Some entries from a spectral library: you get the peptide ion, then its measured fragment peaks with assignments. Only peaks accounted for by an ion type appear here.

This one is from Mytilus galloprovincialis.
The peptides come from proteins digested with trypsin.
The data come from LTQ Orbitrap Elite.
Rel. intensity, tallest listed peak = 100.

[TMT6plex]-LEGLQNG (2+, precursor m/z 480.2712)
101.070 8 immonium Q
173.056 10 y2-NH3
190.082 6 y2
230.170 69 tag ion
315.259 10 a1
343.254 15 b1
444.301 4 a2
472.296 35 b2
501.324 10 a3
529.317 100 b3
614.407 31 a4
642.402 14 b4
770.455 5 b5
Match confidence: 0.98